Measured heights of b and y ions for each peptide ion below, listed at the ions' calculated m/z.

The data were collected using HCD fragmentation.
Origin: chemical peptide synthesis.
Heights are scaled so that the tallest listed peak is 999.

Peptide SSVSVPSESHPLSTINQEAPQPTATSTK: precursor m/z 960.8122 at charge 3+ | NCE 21
175.0713	10	b2
274.1397	40	b3
335.1925	20	y3
361.1718	60	b4
436.2402	20	y4
460.2402	120	b5
465.7482	110	y9 2+
501.2667	40	y10 2+
507.2773	10	y5
629.8173	20	y12 2+
686.8388	30	y13 2+
705.3777	100	y7
811.9047	10	b16 2+
875.9340	30	b17 2+
930.4891	380	y9
940.4553	70	b18 2+
942.4891	20	y18 2+
975.9738	130	b19 2+
997.4585	10	b10
1001.5262	120	y10
1054.5345	20	y20 2+
1088.5294	30	b21 2+
1130.5688	60	y11
1162.5719	20	y22 2+
1211.0983	999	y23 2+
1258.6273	20	y12
1260.6324	40	y24 2+
1304.1484	70	y25 2+
1372.6703	30	y13
1508.7592	20	b15
1950.9403	10	b19

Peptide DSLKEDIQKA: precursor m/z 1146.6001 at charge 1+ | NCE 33
203.0663	40	b2
218.1499	130	y2
316.1503	60	b3
346.2085	70	y3
444.2453	90	b4
459.2926	90	y4
573.2878	420	b5
574.3195	170	y5
688.3148	999	b6
703.3621	160	y6
801.3989	400	b7
831.4570	110	y7
929.4575	200	b8
944.5411	40	y8
1031.5731	80	y9
1057.5524	200	b9

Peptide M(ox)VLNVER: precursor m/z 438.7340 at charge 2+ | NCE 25
175.1190	90	y1
247.1111	270	b2
304.1616	90	y2
315.6821	20	y5 2+
360.1952	150	b3
403.2299	90	y3
474.2381	20	b4
517.2729	440	y4
573.3065	20	b5
630.3569	999	y5
729.4254	100	y6